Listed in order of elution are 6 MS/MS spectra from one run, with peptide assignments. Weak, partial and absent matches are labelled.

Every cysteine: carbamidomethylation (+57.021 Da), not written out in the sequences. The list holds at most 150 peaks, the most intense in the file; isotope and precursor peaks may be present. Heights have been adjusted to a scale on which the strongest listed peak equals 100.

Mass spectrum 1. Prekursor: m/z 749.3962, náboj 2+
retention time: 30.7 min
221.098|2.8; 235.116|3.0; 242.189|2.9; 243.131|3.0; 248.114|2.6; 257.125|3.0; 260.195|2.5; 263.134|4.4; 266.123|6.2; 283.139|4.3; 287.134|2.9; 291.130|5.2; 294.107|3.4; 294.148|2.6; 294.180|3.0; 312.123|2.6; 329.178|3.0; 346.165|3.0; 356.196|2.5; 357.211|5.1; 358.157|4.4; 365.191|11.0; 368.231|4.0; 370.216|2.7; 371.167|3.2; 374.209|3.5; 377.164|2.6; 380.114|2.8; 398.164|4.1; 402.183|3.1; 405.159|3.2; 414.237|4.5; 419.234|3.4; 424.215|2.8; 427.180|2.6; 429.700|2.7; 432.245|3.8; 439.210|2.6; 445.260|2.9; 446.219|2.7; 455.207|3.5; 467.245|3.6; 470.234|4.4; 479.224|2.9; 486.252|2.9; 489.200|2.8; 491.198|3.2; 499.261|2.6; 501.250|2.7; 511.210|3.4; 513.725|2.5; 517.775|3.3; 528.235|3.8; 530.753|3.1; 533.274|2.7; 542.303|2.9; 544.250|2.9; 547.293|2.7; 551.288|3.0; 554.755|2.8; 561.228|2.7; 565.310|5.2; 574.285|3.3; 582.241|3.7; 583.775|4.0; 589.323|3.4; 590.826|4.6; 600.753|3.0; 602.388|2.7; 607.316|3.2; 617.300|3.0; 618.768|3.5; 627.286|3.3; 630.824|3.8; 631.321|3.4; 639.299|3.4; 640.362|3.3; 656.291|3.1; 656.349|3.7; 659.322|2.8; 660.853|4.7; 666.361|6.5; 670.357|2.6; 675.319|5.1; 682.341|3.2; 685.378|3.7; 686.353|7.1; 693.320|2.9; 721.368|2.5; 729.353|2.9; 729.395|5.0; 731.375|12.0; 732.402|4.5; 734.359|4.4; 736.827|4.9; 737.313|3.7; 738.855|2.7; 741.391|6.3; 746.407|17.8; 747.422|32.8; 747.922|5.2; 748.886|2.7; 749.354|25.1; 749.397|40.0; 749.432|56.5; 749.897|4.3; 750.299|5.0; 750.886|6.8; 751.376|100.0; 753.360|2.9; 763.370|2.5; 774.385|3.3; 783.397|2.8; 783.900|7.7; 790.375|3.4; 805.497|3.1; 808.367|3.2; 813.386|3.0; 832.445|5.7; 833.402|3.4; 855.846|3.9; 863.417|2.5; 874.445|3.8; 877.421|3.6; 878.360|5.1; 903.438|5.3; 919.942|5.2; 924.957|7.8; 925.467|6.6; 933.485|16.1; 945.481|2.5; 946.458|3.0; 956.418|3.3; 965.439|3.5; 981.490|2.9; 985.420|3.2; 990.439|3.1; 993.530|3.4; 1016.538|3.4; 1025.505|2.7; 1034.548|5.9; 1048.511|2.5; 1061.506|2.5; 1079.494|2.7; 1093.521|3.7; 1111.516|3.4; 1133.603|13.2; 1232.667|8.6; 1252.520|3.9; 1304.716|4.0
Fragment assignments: none
Ranked matches: unidentified

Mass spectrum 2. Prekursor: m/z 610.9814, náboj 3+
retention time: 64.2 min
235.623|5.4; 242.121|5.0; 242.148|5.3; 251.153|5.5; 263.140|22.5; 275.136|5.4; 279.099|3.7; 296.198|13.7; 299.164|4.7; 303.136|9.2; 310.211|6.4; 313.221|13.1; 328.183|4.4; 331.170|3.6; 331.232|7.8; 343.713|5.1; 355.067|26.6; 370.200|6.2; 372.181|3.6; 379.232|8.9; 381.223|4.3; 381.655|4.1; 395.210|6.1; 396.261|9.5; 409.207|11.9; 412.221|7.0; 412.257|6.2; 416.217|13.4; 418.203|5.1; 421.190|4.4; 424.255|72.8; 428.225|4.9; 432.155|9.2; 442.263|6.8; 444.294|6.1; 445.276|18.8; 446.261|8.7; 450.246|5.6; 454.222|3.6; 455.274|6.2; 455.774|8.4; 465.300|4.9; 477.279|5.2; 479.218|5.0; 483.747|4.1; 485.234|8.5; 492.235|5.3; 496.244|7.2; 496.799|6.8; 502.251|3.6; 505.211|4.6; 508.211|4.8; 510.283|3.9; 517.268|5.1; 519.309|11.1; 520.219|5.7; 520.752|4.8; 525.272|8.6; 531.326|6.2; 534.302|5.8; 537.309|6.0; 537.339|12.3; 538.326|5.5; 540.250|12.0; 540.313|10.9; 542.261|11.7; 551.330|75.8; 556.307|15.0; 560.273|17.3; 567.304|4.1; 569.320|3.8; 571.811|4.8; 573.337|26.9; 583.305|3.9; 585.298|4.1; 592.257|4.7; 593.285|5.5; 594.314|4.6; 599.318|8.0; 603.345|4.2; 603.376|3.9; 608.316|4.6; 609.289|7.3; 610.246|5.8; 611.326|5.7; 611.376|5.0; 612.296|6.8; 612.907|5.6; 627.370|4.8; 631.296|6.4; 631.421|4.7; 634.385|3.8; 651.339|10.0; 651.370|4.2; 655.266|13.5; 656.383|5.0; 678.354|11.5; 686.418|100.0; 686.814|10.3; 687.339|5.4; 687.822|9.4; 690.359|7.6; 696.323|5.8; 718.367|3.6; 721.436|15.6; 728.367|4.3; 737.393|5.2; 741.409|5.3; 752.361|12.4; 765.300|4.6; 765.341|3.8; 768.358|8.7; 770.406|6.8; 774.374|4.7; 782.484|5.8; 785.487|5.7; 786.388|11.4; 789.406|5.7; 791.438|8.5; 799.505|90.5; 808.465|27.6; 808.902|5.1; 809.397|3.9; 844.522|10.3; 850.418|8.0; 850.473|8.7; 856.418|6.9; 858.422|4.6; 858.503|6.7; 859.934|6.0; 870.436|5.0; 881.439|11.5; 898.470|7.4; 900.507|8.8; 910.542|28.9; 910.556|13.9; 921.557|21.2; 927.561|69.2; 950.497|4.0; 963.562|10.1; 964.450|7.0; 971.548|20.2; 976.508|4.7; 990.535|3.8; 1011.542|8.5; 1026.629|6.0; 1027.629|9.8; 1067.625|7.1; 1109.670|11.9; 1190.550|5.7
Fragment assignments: y3 at 409.21 | y4 at 540.25 | y6 at 768.36 | y7 at 881.44 | y10 at 1190.55 | y11^2+ at 631.30 | y13^2+ at 752.36 | y14^2+ at 808.90 | b9 at 950.50 | y12-18^2+ at 686.81 | y15-18^2+ at 850.42 | b3-18 at 310.21 | y14^2+ isotope at 809.40
Ranked matches:
#1 ITLLEAGDHILN[Deamidated]MFDK | 0.90
PTMs: deamidation on N12; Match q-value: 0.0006

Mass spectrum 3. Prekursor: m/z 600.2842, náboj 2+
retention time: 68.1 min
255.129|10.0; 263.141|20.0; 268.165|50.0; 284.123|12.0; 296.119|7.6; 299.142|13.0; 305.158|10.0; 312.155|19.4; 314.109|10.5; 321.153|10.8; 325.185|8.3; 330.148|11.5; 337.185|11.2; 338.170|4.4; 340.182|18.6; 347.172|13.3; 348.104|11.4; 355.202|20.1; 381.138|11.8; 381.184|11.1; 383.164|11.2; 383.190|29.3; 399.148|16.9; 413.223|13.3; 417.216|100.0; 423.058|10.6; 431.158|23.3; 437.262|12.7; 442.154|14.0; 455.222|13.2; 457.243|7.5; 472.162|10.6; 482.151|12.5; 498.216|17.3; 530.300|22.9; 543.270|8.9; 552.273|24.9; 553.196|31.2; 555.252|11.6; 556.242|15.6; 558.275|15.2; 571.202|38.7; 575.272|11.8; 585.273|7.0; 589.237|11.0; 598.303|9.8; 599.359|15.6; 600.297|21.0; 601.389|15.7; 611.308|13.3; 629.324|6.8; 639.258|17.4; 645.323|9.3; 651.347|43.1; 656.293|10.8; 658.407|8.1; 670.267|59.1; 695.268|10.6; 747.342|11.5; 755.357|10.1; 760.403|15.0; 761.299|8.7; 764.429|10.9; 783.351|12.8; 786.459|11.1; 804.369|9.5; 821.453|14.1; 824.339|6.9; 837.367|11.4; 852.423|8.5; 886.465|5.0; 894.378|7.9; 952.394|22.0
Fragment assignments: y2 at 263.14 | y4 at 417.22 | y5 at 530.30 | b6 at 571.20 | b7 at 670.27 | b8 at 783.35 | b5-18 at 482.15 | a8 at 755.36 | int IPG at 268.17 | int PDA at 284.12 | int PDAV at 383.19 | int DPDA at 399.15
Ranked matches:
#1 GDDPDAVIPGLM | 0.75

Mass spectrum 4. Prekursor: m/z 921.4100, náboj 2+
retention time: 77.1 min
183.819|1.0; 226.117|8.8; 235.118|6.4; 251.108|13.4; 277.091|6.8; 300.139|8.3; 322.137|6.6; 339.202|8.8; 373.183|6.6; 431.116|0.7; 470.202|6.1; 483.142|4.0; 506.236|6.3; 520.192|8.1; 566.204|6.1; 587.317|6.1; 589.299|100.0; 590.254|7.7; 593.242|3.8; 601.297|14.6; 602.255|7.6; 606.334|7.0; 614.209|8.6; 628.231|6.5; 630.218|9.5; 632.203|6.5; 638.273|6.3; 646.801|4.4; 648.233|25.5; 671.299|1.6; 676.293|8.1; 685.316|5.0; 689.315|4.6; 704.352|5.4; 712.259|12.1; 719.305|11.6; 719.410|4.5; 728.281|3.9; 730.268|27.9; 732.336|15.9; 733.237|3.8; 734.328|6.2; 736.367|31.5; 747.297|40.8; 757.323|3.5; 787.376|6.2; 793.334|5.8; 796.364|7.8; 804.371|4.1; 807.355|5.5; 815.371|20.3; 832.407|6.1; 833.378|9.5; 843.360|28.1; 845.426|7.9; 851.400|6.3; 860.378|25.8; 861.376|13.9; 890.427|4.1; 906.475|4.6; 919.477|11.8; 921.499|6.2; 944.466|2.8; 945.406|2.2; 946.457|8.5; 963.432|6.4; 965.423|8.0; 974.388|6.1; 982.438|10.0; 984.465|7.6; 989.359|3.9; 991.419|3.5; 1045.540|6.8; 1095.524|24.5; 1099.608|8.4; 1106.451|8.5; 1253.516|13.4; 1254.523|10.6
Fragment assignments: y2 at 251.11 | y5 at 589.30 | y6 at 736.37 | y7 at 851.40 | y8 at 982.44 | y9 at 1095.52 | b6 at 648.23 | b7 at 747.30 | b8 at 860.38 | b9 at 991.42 | b10 at 1106.45 | b11 at 1253.52 | y7-18 at 833.38 | y8-17 at 965.42 | b4-17 at 431.12 | b6-18 at 630.22 | b7-17 at 730.27 | b8-17 at 843.36 | b9-17 at 974.39 | a7 at 719.31 | a9 at 963.43 | int PQ at 226.12 | int PQL at 339.20 | b8 isotope at 861.38 | b11 isotope at 1254.52
Ranked matches:
#1 GNEM[Oxidation]AEVLMDFPQLTM | 0.90
PTMs: oxidation on M4; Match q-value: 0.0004

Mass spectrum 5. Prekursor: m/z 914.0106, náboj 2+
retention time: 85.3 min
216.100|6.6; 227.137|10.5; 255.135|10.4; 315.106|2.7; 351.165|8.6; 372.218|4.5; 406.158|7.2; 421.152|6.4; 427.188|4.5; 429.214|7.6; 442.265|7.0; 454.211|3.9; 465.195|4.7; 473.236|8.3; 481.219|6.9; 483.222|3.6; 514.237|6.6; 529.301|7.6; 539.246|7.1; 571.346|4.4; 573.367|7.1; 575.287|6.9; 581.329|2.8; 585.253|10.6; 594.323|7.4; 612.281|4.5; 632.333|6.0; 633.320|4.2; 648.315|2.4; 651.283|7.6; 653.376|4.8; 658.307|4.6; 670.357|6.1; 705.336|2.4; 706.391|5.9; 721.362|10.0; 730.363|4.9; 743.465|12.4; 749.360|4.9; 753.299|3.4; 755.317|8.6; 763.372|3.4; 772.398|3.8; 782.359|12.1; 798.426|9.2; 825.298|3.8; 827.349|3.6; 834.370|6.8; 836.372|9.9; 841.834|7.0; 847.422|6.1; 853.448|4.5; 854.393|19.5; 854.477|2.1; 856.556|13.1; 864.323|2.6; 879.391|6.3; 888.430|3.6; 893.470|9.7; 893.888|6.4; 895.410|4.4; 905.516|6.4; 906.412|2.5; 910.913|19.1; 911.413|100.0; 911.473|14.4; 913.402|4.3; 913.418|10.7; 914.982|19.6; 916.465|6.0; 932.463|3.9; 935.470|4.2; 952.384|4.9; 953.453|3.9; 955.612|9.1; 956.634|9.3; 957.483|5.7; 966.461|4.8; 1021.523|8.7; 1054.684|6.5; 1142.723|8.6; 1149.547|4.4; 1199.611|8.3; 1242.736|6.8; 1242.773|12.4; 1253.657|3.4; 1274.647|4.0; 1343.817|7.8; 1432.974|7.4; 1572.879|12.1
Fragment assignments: y5 at 573.37 | y7 at 743.47 | y8 at 856.56 | y9 at 955.61 | y10 at 1054.68 | y12 at 1242.77 | y13 at 1343.82 | y16 at 1572.88 | b2 at 255.14 | b4 at 427.19 | b6 at 585.25 | b8-18 at 755.32 | b9-18 at 854.39 | b10-18 at 953.45 | a2 at 227.14
Ranked matches:
#1 [Delta:H(2)C(2)]-EVGDGTTSVVIVAAELLK | 0.90
PTMs: an acetaldehyde adduct on the N-terminus; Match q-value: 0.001

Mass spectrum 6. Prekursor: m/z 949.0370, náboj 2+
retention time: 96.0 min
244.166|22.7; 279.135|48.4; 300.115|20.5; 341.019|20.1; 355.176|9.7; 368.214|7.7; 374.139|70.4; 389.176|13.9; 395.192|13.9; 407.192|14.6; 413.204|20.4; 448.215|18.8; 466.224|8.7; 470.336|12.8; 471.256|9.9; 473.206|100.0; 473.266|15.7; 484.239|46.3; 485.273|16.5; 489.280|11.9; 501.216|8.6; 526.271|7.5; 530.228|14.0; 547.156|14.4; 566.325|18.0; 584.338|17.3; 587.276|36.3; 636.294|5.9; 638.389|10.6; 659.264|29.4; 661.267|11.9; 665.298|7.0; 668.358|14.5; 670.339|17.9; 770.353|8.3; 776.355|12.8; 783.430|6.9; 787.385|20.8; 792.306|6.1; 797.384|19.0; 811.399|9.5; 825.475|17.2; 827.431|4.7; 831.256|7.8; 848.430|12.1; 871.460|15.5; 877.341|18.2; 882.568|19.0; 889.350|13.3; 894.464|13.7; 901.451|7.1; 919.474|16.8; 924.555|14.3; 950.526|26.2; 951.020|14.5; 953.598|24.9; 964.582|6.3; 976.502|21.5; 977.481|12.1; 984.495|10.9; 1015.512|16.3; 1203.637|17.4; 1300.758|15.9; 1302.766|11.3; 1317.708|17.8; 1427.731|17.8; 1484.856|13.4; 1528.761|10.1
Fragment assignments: y2 at 244.17 | y4 at 470.34 | y8 at 882.57 | y9 at 953.60 | y12 at 1300.76 | y14 at 1484.86 | b2 at 300.12 | b3 at 413.20 | b4 at 484.24 | b6 at 668.36 | b9 at 1015.51 | b13 at 1427.73 | b3-18 at 395.19 | b4-18 at 466.22
Ranked matches:
#1 [Acetyl]-EQLAIAEFADALLIIPK | 0.90
PTMs: acetylation on the N-terminus; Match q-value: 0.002

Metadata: The material is from Arabidopsis thaliana. Sample conditions: extract: IgG bead affinity purification, in-gel tryptic digest. Digested with trypsin. Data acquired on maXis.